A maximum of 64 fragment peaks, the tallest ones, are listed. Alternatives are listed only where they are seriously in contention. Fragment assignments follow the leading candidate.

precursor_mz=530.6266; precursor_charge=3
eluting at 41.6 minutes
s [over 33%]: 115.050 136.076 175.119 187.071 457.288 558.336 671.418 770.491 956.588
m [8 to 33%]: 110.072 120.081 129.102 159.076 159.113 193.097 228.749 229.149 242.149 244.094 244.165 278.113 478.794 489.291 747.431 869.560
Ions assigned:
* 115.050 = b2
* 136.076 = immonium Y
* 159.076 = int GE-CO
* 175.119 = y1
* 187.071 = int GE
* 229.149 = y4++
* 244.094 = b3
* 278.113 = int GGY
* 457.288 = y4
* 478.794 = y9++
* 558.336 = y5
* 671.418 = y6
* 770.491 = y7
* 869.560 = y8
* 956.588 = y9
Shortlist:
1. GGEGGYLSVVLTPGKR (confidence 99%)
Mods: none
Molecular formula: C70H116N20O22
Error: +0.4 ppm
Bond coverage: 9 of 15
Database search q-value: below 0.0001
Protein match: Pilus assembly protein CpaB (cpaB, A0A0H3CC71)
Position in protein: 146-161
Species: Caulobacter vibrioides
Precursor neutral mass: 1588.858 Da
Order not fixed by the main ion series: G4-L7, P13-K15

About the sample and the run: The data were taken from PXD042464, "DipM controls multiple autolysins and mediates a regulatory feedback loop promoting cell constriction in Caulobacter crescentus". Sampled organism(s): Caulobacter vibrioides. Recorded for this sample: strain: NA1000 derivative; material: cells; extract: anti-FLAG co-immunoprecipitation after formaldehyde crosslinking. Cleaved with trypsin. Peptides were fragmented with HCD and the spectra were recorded on Q Exactive Plus.